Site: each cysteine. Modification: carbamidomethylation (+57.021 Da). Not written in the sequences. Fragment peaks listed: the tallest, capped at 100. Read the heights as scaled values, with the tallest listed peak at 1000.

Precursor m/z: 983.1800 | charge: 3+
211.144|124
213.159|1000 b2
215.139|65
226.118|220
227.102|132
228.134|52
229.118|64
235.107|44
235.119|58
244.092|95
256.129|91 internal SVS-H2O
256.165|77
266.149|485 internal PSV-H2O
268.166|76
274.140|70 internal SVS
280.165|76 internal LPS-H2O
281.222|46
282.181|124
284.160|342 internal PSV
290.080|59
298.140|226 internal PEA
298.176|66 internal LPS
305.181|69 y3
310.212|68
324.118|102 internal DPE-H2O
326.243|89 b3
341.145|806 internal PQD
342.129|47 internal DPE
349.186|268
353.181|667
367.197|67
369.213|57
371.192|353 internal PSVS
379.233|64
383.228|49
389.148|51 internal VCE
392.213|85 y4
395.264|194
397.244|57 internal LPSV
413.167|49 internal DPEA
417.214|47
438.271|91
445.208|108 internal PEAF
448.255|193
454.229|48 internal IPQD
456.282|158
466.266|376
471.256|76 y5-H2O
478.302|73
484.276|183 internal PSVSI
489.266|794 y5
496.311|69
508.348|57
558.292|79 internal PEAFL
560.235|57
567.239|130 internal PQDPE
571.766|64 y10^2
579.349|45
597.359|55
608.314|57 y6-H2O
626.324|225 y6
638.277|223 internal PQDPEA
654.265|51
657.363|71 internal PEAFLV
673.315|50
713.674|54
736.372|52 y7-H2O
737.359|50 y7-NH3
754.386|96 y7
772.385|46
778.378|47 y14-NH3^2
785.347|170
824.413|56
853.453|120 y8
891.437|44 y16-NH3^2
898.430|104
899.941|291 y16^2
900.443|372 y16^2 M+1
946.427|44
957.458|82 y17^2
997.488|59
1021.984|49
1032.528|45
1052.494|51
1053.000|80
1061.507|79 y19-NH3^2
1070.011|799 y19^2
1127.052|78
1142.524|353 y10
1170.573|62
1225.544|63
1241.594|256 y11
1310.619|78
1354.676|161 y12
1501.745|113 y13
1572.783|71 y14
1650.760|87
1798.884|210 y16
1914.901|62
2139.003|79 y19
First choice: VLLPSVSIPQDPEAFLVCEVQHPSGTK
Confidence: strong, 95%
Other candidates: none
Mods: only the fixed ones
Formula: C132H211N33O41S
Share of listed intensity explained: 64%

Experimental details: The digestion used trypsin. Fragmentation was carried out by HCD, with Q Exactive as the instrument.